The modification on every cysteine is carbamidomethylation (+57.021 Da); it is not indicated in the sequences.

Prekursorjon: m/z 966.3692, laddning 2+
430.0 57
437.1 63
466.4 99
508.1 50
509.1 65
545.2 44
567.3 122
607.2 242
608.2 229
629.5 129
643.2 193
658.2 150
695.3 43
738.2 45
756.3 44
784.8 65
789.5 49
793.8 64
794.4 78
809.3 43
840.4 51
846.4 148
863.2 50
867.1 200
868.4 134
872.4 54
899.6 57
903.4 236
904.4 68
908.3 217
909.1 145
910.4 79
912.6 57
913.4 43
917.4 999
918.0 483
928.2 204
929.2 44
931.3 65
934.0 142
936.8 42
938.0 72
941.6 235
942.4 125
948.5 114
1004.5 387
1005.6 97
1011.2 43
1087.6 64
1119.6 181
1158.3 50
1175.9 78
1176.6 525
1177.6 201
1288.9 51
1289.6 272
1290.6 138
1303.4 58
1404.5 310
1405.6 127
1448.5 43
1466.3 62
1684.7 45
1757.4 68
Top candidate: SCS(ph)LDLGDTGGCYGYAR
How sure: very likely
PTMs: phosphorylation on S3
Formula: C75H115N22O32PS2
Mass error: +0.6 ppm
Explained intensity: 58%
Bonds covered: 11 of 16
Organism: Mus musculus
Neutral mass: 1930.724 Da
Fragment assignments: 466.4 [y4] | 629.5 [y5] | 789.5 [y6] | 846.4 [y7] | 903.4 [y8] | 1004.5 [y9] | 1119.6 [y10] | 1176.6 [y11] | 1289.6 [y12] | 1404.5 [y13] | 1684.7 [y15] | 643.2 [b5] | 756.3 [b6] | 928.2 [b8] | 1303.4 [b12] | 430.0 [b4-H3PO4] | 545.2 [b5-H3PO4] | 658.2 [b6-H3PO4] | 738.2 [b6-H2O] | 910.4 [b8-H2O] | 931.3 [b9-H3PO4] | 1448.5 [b13-H2O] | 917.4 [parent-H3PO4++] | 904.4 [y8 13C] | 929.2 [b8 13C] | 1005.6 [y9 13C] | 1177.6 [y11 13C] | 1290.6 [y12 13C] | 1405.6 [y13 13C]

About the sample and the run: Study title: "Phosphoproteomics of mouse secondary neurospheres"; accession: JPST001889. Biological source: Mus musculus. Conditions of this sample: material: secondary neurospheres (neural stem cells). Digestion enzyme: trypsin. Note that the instrument was LTQ Orbitrap. Fragment masses are of low resolution, good to about 0.5 m/z.